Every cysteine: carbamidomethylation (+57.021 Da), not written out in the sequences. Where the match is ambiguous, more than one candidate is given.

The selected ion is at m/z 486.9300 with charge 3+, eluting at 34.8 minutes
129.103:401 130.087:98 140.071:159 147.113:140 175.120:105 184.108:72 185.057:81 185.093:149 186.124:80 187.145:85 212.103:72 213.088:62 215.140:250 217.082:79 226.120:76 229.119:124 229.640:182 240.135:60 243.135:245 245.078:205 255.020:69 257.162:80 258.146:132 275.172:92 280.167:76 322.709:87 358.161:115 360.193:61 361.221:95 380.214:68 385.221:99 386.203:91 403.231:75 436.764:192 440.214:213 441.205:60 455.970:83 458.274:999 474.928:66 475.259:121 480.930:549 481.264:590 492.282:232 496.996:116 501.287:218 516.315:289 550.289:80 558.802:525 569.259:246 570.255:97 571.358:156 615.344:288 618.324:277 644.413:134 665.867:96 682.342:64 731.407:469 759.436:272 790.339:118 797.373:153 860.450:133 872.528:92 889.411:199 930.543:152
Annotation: y1 +K at 147.113, y2 +Q at 275.172, y3 +Q at 403.231, y4 +L at 516.315, y5 +K at 644.413, y5(2+) at 322.709, y6 +D at 759.436, y7 +L at 872.528, y7(2+) at 436.764, y8(2+) +E at 501.287, y9(2+) +D at 558.802, y10(2+) +L at 615.344, y11(2+) +T at 665.867, y1-18 at 129.103, y1-17 at 130.087, y2-18 at 257.162, y2-17 at 258.146, y3-18 at 385.221, y3-17 at 386.203, y8-18(2+) at 492.282, y9-17(2+) at 550.289, b2-18 at 212.103, b2-17 at 213.088, b4-18 at 440.214, b4-17 at 441.205, b5-18 at 569.259, b6-18 at 682.342, b7-18 at 797.373, precursor-18(3+) at 480.930, precursor-17(3+) at 481.264, internal TL-28 at 187.145, internal TL at 215.140, internal DE-28 at 217.082, internal LD at 229.119, internal EL at 243.135, internal DE at 245.078, internal LDE at 358.161
Proposed peptide: QTLDELDKLQQK
Estimated confidence: 0.90
Chemical formula: C62H107N17O23
Error: -3.0 ppm
Share of listed intensity explained: 61%
Backbone bonds with an ion: 11 of 11
Protein match: Hyaluronan mediated motility receptor (HMMR, O75330)
Residues: 380-391
Organism: Homo sapiens
Neutral mass: 1457.768 Da
Order not shown by the fragments: none

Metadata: Organism(s): Homo sapiens. Proteins were digested with trypsin. Fragmented by HCD.